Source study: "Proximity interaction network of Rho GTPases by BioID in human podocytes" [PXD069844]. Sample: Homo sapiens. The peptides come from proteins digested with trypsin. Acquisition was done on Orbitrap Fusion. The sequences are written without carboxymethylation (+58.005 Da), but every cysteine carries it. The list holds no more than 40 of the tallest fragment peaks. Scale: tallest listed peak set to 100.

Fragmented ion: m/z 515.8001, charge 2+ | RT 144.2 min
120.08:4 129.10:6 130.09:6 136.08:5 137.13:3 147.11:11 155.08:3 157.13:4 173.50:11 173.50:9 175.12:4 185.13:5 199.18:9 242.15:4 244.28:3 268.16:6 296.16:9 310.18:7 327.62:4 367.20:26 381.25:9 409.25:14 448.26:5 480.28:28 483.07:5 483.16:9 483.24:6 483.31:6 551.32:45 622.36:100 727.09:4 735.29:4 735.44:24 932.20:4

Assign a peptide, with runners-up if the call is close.
#1 [-17.0265]-QLALAEKFK | 99%

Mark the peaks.
120.08	Imm-F
129.10	y1-H2O
130.09	y1-NH3
147.11	y1
157.13	internal LA-CO
185.13	internal LA
268.16	a3
296.16	b3
381.25	a4
409.25	b4
480.28	b5
551.32	y4
622.36	y5
735.44	y6

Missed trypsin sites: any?
1: after K7.

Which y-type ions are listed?
y1, y4, y5 and y6.

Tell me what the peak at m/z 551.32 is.
m/z 551.32, ion y4, the last 4 residues (EKFK), charge 1+.

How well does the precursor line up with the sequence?
-0.2 ppm, based on a calculated m/z of 515.8002.